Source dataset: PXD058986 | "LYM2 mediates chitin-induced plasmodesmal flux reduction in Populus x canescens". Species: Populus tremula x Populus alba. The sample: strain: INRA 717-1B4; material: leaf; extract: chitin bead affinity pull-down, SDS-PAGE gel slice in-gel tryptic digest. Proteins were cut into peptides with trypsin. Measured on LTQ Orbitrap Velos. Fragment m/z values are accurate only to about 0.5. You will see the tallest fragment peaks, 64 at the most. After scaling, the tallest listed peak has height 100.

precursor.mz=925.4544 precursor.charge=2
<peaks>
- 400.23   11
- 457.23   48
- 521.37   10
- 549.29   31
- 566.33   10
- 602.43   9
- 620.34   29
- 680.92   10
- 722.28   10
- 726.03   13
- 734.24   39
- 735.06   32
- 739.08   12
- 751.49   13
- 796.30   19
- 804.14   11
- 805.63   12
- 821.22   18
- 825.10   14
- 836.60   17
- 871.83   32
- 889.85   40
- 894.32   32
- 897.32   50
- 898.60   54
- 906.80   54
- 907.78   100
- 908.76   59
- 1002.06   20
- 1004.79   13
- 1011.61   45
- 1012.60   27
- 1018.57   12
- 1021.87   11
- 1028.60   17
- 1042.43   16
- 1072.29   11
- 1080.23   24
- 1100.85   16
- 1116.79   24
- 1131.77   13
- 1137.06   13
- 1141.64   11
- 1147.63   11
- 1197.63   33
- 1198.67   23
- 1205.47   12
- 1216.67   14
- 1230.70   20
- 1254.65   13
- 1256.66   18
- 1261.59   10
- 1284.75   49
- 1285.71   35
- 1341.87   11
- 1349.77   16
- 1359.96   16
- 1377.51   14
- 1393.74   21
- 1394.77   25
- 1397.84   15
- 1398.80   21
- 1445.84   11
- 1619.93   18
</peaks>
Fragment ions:
y4	400.23
y5 +G	457.23
y6 +Y	620.34
y7 +N	734.24
y8 +Y	897.32
y9 +N	1011.61
y10 +W	1197.63
y11 +S	1284.75
y12 +L	1397.84
b5	566.33
b9	1116.79
b10 +N	1230.70
b11 +Y	1393.74
y6-H2O	602.43
b5-NH3	549.29
y9 isotope	1012.60
y10 isotope	1198.67
y11 isotope	1285.71
Assignment: [Carbamidomethyl]-GPLQLSWNYNYGPAGR
Est. probability: 0.30
Could also be: [Carbamidomethyl]-GPIQLSWNYNYGPAGR, 0.30
The I/L forms fit the peaks equally well.
Precursor neutral mass: 1848.894 Da